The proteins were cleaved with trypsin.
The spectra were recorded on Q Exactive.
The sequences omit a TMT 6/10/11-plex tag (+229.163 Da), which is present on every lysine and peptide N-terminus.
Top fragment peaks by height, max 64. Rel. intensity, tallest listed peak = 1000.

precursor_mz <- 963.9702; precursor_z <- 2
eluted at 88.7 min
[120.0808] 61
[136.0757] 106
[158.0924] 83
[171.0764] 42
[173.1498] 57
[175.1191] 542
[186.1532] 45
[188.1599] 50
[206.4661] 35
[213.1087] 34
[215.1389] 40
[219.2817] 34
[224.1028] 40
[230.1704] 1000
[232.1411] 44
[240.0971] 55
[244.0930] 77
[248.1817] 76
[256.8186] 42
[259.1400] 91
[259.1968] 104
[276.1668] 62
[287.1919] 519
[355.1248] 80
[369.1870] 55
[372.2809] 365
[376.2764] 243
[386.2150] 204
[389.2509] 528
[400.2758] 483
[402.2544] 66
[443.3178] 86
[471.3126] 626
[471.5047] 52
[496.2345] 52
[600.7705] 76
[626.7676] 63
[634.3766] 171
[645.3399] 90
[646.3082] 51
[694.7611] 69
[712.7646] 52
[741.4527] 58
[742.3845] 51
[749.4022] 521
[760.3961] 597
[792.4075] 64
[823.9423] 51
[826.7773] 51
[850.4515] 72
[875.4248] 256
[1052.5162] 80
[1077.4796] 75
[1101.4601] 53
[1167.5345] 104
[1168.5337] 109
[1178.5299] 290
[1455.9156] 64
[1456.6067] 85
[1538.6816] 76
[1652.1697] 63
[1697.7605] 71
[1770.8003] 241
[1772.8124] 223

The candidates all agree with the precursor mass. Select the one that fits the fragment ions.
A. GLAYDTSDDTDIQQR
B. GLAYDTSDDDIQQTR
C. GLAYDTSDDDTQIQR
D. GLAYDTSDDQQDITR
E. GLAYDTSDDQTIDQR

D, i.e. GLAYDTSDDQQDITR.

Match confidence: firm, 99%
Annotated peaks:
imm Y 136.0757
y(1)-NH3 158.0924
y(1) 175.1191
int(IT) 215.1389
intact tag 230.1704
int(DQ) 244.0930
y(2)-NH3 259.1400
a(1) 259.1968
y(2) 276.1668
b(1) 287.1919
a(2) 372.2809
y(3) 389.2509
b(2) 400.2758
a(3) 443.3178
b(3) 471.3126
b(4) 634.3766
y(6)-H2O 742.3845
b(5) 749.4022
y(6) 760.3961
b(6) 850.4515
y(7) 875.4248
b(8) 1052.5162
y(9) 1077.4796
b(9) 1167.5345
b(9) M+1 1168.5337
y(10) 1178.5299
y(12) 1456.6067
b(12) 1538.6816